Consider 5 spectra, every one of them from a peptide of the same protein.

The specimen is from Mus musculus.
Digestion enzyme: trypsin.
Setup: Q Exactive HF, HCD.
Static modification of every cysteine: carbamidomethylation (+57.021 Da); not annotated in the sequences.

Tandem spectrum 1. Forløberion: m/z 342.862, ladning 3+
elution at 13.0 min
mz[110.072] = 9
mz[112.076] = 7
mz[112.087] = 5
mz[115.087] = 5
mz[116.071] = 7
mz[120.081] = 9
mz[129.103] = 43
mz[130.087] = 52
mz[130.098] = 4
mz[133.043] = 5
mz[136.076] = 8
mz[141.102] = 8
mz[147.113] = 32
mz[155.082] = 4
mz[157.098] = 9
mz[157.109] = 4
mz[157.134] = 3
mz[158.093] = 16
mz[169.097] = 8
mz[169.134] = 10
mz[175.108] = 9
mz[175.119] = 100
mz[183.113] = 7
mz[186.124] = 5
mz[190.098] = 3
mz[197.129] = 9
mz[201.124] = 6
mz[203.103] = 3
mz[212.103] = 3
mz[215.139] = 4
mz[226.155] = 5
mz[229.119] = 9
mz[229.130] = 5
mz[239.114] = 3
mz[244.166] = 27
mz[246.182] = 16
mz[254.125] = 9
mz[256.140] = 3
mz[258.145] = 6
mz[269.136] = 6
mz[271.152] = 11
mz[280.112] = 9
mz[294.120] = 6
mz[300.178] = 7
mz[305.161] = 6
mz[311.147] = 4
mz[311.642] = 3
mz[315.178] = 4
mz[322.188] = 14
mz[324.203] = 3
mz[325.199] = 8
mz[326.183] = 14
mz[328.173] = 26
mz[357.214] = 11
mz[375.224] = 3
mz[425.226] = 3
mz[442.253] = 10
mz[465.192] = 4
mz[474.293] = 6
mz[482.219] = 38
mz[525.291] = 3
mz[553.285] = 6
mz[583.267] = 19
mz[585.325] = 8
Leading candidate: NRGPQVEVK
Match confidence: confident, 99%
What each peak is:
mz[110.072] = 9 [n/a]
mz[112.076] = 7 [n/a]
mz[112.087] = 5 [imm. R-NH3]
mz[115.087] = 5 [n/a]
mz[116.071] = 7 [n/a]
mz[120.081] = 9 [n/a]
mz[129.103] = 43 [y1-H2O]
mz[130.087] = 52 [y1-NH3]
mz[130.098] = 4 [n/a]
mz[133.043] = 5 [n/a]
mz[136.076] = 8 [n/a]
mz[141.102] = 8 [n/a]
mz[147.113] = 32 [y1]
mz[155.082] = 4 [n/a]
mz[157.098] = 9 [n/a]
mz[157.109] = 4 [n/a]
mz[157.134] = 3 [n/a]
mz[158.093] = 16 [n/a]
mz[169.097] = 8 [n/a]
mz[169.134] = 10 [n/a]
mz[175.108] = 9 [n/a]
mz[175.119] = 100 [n/a]
mz[183.113] = 7 [n/a]
mz[186.124] = 5 [n/a]
mz[190.098] = 3 [n/a]
mz[197.129] = 9 [n/a]
mz[201.124] = 6 [n/a]
mz[203.103] = 3 [n/a]
mz[212.103] = 3 [n/a]
mz[215.139] = 4 [n/a]
mz[226.155] = 5 [n/a]
mz[229.119] = 9 [n/a]
mz[229.130] = 5 [n/a]
mz[239.114] = 3 [n/a]
mz[244.166] = 27 [n/a]
mz[246.182] = 16 [y2]
mz[254.125] = 9 [b2-NH3]
mz[256.140] = 3 [n/a]
mz[258.145] = 6 [n/a]
mz[269.136] = 6 [n/a]
mz[271.152] = 11 [b2]
mz[280.112] = 9 [n/a]
mz[294.120] = 6 [n/a]
mz[300.178] = 7 [a3]
mz[305.161] = 6 [n/a]
mz[311.147] = 4 [b3-NH3]
mz[311.642] = 3 [n/a]
mz[315.178] = 4 [n/a]
mz[322.188] = 14 [n/a]
mz[324.203] = 3 [n/a]
mz[325.199] = 8 [n/a]
mz[326.183] = 14 [n/a]
mz[328.173] = 26 [b3]
mz[357.214] = 11 [y3-H2O]
mz[375.224] = 3 [y3]
mz[425.226] = 3 [b4]
mz[442.253] = 10 [n/a]
mz[465.192] = 4 [n/a]
mz[474.293] = 6 [y4]
mz[482.219] = 38 [n/a]
mz[525.291] = 3 [a5]
mz[553.285] = 6 [b5]
mz[583.267] = 19 [n/a]
mz[585.325] = 8 [y5-NH3]

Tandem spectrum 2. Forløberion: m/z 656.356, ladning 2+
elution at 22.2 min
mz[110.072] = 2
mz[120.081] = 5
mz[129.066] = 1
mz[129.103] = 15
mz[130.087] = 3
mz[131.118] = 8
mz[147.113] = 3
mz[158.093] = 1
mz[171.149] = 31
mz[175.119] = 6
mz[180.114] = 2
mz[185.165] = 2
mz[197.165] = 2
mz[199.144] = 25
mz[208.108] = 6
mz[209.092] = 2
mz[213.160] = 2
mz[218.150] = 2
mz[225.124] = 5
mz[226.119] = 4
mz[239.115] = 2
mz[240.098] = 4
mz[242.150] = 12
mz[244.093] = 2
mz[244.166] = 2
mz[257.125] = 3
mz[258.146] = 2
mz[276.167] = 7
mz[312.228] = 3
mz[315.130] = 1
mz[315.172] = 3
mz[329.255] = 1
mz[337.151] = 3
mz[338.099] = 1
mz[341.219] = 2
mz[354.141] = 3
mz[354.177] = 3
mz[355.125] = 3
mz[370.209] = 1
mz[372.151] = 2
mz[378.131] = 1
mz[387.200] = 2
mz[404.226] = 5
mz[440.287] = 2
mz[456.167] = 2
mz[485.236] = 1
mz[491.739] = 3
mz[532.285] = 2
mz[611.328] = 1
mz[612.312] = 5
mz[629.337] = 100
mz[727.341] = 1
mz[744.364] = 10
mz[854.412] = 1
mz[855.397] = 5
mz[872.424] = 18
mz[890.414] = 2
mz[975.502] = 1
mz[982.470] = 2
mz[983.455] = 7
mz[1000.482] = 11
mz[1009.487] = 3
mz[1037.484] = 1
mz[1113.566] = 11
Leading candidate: VVLQQDPQQTR
Match confidence: confident, 99%
What each peak is:
mz[110.072] = 2 [n/a]
mz[120.081] = 5 [n/a]
mz[129.066] = 1 [n/a]
mz[129.103] = 15 [n/a]
mz[130.087] = 3 [n/a]
mz[131.118] = 8 [n/a]
mz[147.113] = 3 [n/a]
mz[158.093] = 1 [y1-NH3]
mz[171.149] = 31 [a2]
mz[175.119] = 6 [y1]
mz[180.114] = 2 [n/a]
mz[185.165] = 2 [internal VL-CO]
mz[197.165] = 2 [n/a]
mz[199.144] = 25 [b2]
mz[208.108] = 6 [n/a]
mz[209.092] = 2 [n/a]
mz[213.160] = 2 [internal VL]
mz[218.150] = 2 [n/a]
mz[225.124] = 5 [n/a]
mz[226.119] = 4 [internal PQ]
mz[239.115] = 2 [n/a]
mz[240.098] = 4 [n/a]
mz[242.150] = 12 [internal LQ]
mz[244.093] = 2 [internal QD]
mz[244.166] = 2 [n/a]
mz[257.125] = 3 [internal QQ]
mz[258.146] = 2 [n/a]
mz[276.167] = 7 [y2]
mz[312.228] = 3 [b3]
mz[315.130] = 1 [n/a]
mz[315.172] = 3 [y5++]
mz[329.255] = 1 [n/a]
mz[337.151] = 3 [n/a]
mz[338.099] = 1 [n/a]
mz[341.219] = 2 [internal VLQ]
mz[354.141] = 3 [n/a]
mz[354.177] = 3 [internal PQQ]
mz[355.125] = 3 [n/a]
mz[370.209] = 1 [internal LQQ]
mz[372.151] = 2 [internal QQD]
mz[378.131] = 1 [n/a]
mz[387.200] = 2 [y3-NH3]
mz[404.226] = 5 [y3]
mz[440.287] = 2 [b4]
mz[456.167] = 2 [n/a]
mz[485.236] = 1 [internal LQQD]
mz[491.739] = 3 [y8-H2O++]
mz[532.285] = 2 [y4]
mz[611.328] = 1 [y5-H2O]
mz[612.312] = 5 [y5-NH3]
mz[629.337] = 100 [y5]
mz[727.341] = 1 [y6-NH3]
mz[744.364] = 10 [y6]
mz[854.412] = 1 [y7-H2O]
mz[855.397] = 5 [y7-NH3]
mz[872.424] = 18 [y7]
mz[890.414] = 2 [n/a]
mz[975.502] = 1 [n/a]
mz[982.470] = 2 [y8-H2O]
mz[983.455] = 7 [y8-NH3]
mz[1000.482] = 11 [y8]
mz[1009.487] = 3 [n/a]
mz[1037.484] = 1 [n/a]
mz[1113.566] = 11 [y9]

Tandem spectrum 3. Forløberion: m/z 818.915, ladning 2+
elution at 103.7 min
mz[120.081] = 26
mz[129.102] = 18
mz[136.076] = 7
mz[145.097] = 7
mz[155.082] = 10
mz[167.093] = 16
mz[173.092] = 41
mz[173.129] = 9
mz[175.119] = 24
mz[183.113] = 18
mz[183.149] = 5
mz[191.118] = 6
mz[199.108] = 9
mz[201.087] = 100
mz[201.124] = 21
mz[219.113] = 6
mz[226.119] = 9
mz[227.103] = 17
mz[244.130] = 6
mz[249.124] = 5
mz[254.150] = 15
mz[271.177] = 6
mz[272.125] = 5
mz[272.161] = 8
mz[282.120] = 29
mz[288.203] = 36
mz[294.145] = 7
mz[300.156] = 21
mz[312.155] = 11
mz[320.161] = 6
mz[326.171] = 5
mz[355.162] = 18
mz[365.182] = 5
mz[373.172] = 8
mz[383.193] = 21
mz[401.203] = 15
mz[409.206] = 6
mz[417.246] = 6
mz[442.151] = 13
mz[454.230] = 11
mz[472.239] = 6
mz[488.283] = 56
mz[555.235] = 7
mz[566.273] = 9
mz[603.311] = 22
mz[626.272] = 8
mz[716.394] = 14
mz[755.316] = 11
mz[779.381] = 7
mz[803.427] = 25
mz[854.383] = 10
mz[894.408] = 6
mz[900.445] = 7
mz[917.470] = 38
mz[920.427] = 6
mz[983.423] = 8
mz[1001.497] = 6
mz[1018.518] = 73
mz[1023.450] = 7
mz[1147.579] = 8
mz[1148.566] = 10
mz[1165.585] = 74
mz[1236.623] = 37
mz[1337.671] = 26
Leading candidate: AEVTAFTNSIDAELR
Match confidence: confident, 99%
What each peak is:
mz[120.081] = 26 [imm. F]
mz[129.102] = 18 [n/a]
mz[136.076] = 7 [n/a]
mz[145.097] = 7 [n/a]
mz[155.082] = 10 [n/a]
mz[167.093] = 16 [n/a]
mz[173.092] = 41 [a2]
mz[173.129] = 9 [internal VT-CO]
mz[175.119] = 24 [y1]
mz[183.113] = 18 [internal VT-H2O]
mz[183.149] = 5 [n/a]
mz[191.118] = 6 [internal AF-CO]
mz[199.108] = 9 [n/a]
mz[201.087] = 100 [b2]
mz[201.124] = 21 [internal VT]
mz[219.113] = 6 [internal AF]
mz[226.119] = 9 [n/a]
mz[227.103] = 17 [n/a]
mz[244.130] = 6 [n/a]
mz[249.124] = 5 [internal FT]
mz[254.150] = 15 [n/a]
mz[271.177] = 6 [y2-NH3]
mz[272.125] = 5 [n/a]
mz[272.161] = 8 [a3]
mz[282.120] = 29 [n/a]
mz[288.203] = 36 [y2]
mz[294.145] = 7 [n/a]
mz[300.156] = 21 [b3]
mz[312.155] = 11 [n/a]
mz[320.161] = 6 [internal TAF]
mz[326.171] = 5 [n/a]
mz[355.162] = 18 [n/a]
mz[365.182] = 5 [n/a]
mz[373.172] = 8 [n/a]
mz[383.193] = 21 [b4-H2O]
mz[401.203] = 15 [b4]
mz[409.206] = 6 [n/a]
mz[417.246] = 6 [y3]
mz[442.151] = 13 [n/a]
mz[454.230] = 11 [b5-H2O]
mz[472.239] = 6 [b5]
mz[488.283] = 56 [y4]
mz[555.235] = 7 [n/a]
mz[566.273] = 9 [n/a]
mz[603.311] = 22 [y5]
mz[626.272] = 8 [n/a]
mz[716.394] = 14 [y6]
mz[755.316] = 11 [n/a]
mz[779.381] = 7 [n/a]
mz[803.427] = 25 [y7]
mz[854.383] = 10 [n/a]
mz[894.408] = 6 [n/a]
mz[900.445] = 7 [y8-NH3]
mz[917.470] = 38 [y8]
mz[920.427] = 6 [n/a]
mz[983.423] = 8 [n/a]
mz[1001.497] = 6 [y9-NH3]
mz[1018.518] = 73 [y9]
mz[1023.450] = 7 [n/a]
mz[1147.579] = 8 [y10-H2O]
mz[1148.566] = 10 [y10-NH3]
mz[1165.585] = 74 [y10]
mz[1236.623] = 37 [y11]
mz[1337.671] = 26 [y12]

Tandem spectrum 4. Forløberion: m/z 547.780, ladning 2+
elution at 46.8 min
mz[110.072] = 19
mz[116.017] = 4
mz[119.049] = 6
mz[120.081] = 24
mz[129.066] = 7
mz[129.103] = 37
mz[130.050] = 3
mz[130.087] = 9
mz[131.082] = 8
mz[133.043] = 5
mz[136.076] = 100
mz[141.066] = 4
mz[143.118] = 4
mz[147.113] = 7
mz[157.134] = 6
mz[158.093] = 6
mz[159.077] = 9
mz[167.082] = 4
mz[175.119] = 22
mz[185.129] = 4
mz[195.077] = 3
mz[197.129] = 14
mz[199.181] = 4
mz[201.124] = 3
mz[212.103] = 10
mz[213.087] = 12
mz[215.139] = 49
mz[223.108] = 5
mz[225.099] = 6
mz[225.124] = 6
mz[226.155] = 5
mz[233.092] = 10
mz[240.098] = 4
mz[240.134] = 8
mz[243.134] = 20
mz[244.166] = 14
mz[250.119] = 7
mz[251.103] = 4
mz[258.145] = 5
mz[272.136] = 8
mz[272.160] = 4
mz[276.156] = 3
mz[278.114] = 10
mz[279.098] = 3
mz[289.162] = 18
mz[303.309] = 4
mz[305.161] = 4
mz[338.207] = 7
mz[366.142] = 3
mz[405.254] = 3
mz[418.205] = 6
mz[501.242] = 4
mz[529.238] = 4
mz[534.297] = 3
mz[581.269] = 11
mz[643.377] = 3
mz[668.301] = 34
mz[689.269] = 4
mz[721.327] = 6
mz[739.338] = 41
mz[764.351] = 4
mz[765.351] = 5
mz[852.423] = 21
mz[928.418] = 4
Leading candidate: ELLASYENR
Match confidence: confident, 99%
What each peak is:
mz[110.072] = 19 [n/a]
mz[116.017] = 4 [n/a]
mz[119.049] = 6 [n/a]
mz[120.081] = 24 [n/a]
mz[129.066] = 7 [n/a]
mz[129.103] = 37 [n/a]
mz[130.050] = 3 [n/a]
mz[130.087] = 9 [n/a]
mz[131.082] = 8 [internal AS-CO]
mz[133.043] = 5 [n/a]
mz[136.076] = 100 [imm. Y]
mz[141.066] = 4 [internal AS-H2O]
mz[143.118] = 4 [n/a]
mz[147.113] = 7 [n/a]
mz[157.134] = 6 [internal LA-CO]
mz[158.093] = 6 [y1-NH3]
mz[159.077] = 9 [internal AS]
mz[167.082] = 4 [n/a]
mz[175.119] = 22 [y1]
mz[185.129] = 4 [internal LA]
mz[195.077] = 3 [n/a]
mz[197.129] = 14 [n/a]
mz[199.181] = 4 [n/a]
mz[201.124] = 3 [n/a]
mz[212.103] = 10 [n/a]
mz[213.087] = 12 [n/a]
mz[215.139] = 49 [a2]
mz[223.108] = 5 [internal SY-CO]
mz[225.099] = 6 [n/a]
mz[225.124] = 6 [b2-H2O]
mz[226.155] = 5 [n/a]
mz[233.092] = 10 [internal SY-H2O]
mz[240.098] = 4 [n/a]
mz[240.134] = 8 [n/a]
mz[243.134] = 20 [b2]
mz[244.166] = 14 [n/a]
mz[250.119] = 7 [n/a]
mz[251.103] = 4 [internal SY]
mz[258.145] = 5 [n/a]
mz[272.136] = 8 [y2-NH3]
mz[272.160] = 4 [internal LAS]
mz[276.156] = 3 [n/a]
mz[278.114] = 10 [n/a]
mz[279.098] = 3 [n/a]
mz[289.162] = 18 [y2]
mz[303.309] = 4 [n/a]
mz[305.161] = 4 [n/a]
mz[338.207] = 7 [b3-H2O]
mz[366.142] = 3 [n/a]
mz[405.254] = 3 [n/a]
mz[418.205] = 6 [y3]
mz[501.242] = 4 [n/a]
mz[529.238] = 4 [n/a]
mz[534.297] = 3 [n/a]
mz[581.269] = 11 [y4]
mz[643.377] = 3 [n/a]
mz[668.301] = 34 [y5]
mz[689.269] = 4 [n/a]
mz[721.327] = 6 [y6-H2O]
mz[739.338] = 41 [y6]
mz[764.351] = 4 [n/a]
mz[765.351] = 5 [n/a]
mz[852.423] = 21 [y7]
mz[928.418] = 4 [n/a]

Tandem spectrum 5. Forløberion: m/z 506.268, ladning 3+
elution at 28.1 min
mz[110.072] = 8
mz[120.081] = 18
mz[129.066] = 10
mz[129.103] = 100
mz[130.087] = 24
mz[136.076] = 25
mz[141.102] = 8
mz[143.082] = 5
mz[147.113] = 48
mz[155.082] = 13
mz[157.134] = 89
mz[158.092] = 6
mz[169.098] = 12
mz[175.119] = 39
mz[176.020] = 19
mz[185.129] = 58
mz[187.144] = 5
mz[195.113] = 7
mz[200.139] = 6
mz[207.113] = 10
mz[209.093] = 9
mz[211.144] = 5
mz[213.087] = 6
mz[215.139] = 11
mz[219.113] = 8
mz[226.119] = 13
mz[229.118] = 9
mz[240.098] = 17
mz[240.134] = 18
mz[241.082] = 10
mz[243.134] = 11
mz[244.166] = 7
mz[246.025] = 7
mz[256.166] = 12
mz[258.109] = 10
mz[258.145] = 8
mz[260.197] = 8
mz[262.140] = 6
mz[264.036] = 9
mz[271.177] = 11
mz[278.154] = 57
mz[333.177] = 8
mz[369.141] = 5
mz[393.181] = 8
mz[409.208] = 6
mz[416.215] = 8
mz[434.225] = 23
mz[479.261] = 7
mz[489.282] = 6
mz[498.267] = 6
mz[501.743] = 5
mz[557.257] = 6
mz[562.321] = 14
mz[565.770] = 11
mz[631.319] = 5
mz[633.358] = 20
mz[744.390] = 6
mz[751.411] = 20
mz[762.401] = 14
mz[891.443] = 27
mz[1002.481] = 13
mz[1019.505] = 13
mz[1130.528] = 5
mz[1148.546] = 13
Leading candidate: LAALEQEEAKTGEK
Match confidence: confident, 99%
What each peak is:
mz[110.072] = 8 [n/a]
mz[120.081] = 18 [n/a]
mz[129.066] = 10 [n/a]
mz[129.103] = 100 [y1-H2O]
mz[130.087] = 24 [y1-NH3]
mz[136.076] = 25 [n/a]
mz[141.102] = 8 [n/a]
mz[143.082] = 5 [internal AA]
mz[147.113] = 48 [y1]
mz[155.082] = 13 [n/a]
mz[157.134] = 89 [a2]
mz[158.092] = 6 [n/a]
mz[169.098] = 12 [n/a]
mz[175.119] = 39 [n/a]
mz[176.020] = 19 [n/a]
mz[185.129] = 58 [b2]
mz[187.144] = 5 [n/a]
mz[195.113] = 7 [n/a]
mz[200.139] = 6 [internal AK]
mz[207.113] = 10 [n/a]
mz[209.093] = 9 [n/a]
mz[211.144] = 5 [n/a]
mz[213.087] = 6 [n/a]
mz[215.139] = 11 [internal LE-CO]
mz[219.113] = 8 [n/a]
mz[226.119] = 13 [n/a]
mz[229.118] = 9 [n/a]
mz[240.098] = 17 [internal EQ-H2O]
mz[240.134] = 18 [n/a]
mz[241.082] = 10 [n/a]
mz[243.134] = 11 [internal LE]
mz[244.166] = 7 [n/a]
mz[246.025] = 7 [n/a]
mz[256.166] = 12 [b3]
mz[258.109] = 10 [internal EQ]
mz[258.145] = 8 [y2-H2O]
mz[260.197] = 8 [n/a]
mz[262.140] = 6 [n/a]
mz[264.036] = 9 [n/a]
mz[271.177] = 11 [n/a]
mz[278.154] = 57 [n/a]
mz[333.177] = 8 [y3]
mz[369.141] = 5 [n/a]
mz[393.181] = 8 [n/a]
mz[409.208] = 6 [n/a]
mz[416.215] = 8 [y4-H2O]
mz[434.225] = 23 [y4]
mz[479.261] = 7 [n/a]
mz[489.282] = 6 [n/a]
mz[498.267] = 6 [n/a]
mz[501.743] = 5 [y9-NH3++]
mz[557.257] = 6 [n/a]
mz[562.321] = 14 [y5]
mz[565.770] = 11 [y10-H2O++]
mz[631.319] = 5 [y11++]
mz[633.358] = 20 [y6]
mz[744.390] = 6 [y7-H2O]
mz[751.411] = 20 [n/a]
mz[762.401] = 14 [y7]
mz[891.443] = 27 [y8]
mz[1002.481] = 13 [y9-NH3]
mz[1019.505] = 13 [y9]
mz[1130.528] = 5 [y10-H2O]
mz[1148.546] = 13 [y10]

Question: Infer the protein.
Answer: Periplakin (Ppl, Q9R269).